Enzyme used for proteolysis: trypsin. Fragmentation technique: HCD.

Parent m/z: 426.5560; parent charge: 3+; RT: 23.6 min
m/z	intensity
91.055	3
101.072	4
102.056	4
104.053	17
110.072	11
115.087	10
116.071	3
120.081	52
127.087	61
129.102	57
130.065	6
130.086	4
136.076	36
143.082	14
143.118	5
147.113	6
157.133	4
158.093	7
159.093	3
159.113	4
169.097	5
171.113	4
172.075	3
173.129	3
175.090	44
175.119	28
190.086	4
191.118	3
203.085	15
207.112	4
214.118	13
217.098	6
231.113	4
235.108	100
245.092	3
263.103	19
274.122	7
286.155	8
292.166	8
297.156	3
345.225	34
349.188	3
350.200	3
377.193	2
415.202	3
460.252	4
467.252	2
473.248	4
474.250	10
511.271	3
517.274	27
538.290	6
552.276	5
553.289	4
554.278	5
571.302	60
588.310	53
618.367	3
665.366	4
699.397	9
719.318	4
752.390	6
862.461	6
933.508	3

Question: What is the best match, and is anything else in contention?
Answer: AMAAAYKPPAMR [0.99]

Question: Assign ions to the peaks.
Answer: y1+ +R at 175.119, y3+ +AM at 377.193, y4+ +P at 474.250, y5+ +P at 571.302, y5++ at 286.155, y6+ +K at 699.397, y6++ at 350.200, y7+ +Y at 862.461, y8++ +A at 467.252, y10++ +AA at 538.290, b2+ +AM at 203.085, b3+ +A at 274.122, b11++ at 552.276, y1-NH3+ at 158.093, y5-NH3+ at 554.278, a2+ at 175.090, internal-AAA at 214.118, imm(M) at 104.053, imm(Y) at 136.076
Probable second peptide in the scan: DFAGDGIR, 2+, precursor 425.71. Ions: b2+ at 263.103, y3+ at 345.225, y4+ at 460.252, y5+ at 517.274, y6+ at 588.310